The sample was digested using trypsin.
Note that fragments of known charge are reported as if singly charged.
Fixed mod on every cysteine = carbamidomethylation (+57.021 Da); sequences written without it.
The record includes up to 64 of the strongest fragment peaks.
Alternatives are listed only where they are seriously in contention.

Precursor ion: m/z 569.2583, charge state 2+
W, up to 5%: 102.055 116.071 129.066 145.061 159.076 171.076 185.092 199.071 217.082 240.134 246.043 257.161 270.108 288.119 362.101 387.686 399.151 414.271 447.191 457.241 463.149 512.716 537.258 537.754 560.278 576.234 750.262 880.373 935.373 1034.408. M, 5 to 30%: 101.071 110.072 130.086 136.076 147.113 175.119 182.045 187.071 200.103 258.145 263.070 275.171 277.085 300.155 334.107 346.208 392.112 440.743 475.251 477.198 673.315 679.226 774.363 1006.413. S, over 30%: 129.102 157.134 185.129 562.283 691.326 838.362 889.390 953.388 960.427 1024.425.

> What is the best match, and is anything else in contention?
IADM[+15.9949]ESEAQK - 99%

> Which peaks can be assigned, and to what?
101.07,immonium Q
102.06,immonium E
129.10,y1-H2O
130.09,y1-NH3
147.11,y1
157.13,a2
159.08,internal AD-CO
185.13,b2
187.07,internal AD
199.07,internal ES-H2O
200.10,internal AQ
217.08,internal ES
257.16,y2-H2O
258.15,y2-NH3
263.07,internal DM[+15.9949]
270.11,internal SEA-H2O
275.17,y2
277.09,internal M[+15.9949]E
288.12,internal SEA
300.16,b3
334.11,internal ADM[+15.9949]
346.21,y3
392.11,internal DM[+15.9949]E
447.19,b4
457.24,y4-H2O
463.15,internal ADM[+15.9949]E
475.25,y4
477.20,y8++
512.72,y9++
537.26,prec-CH4SO++
562.28,y5
576.23,b5
673.32,y6-H2O
691.33,y6
774.36,y7-CH4SO
838.36,y7
889.39,y8-CH4SO
935.37,y8-H2O
953.39,y8
960.43,y9-CH4SO
1006.41,y9-H2O
1024.43,y9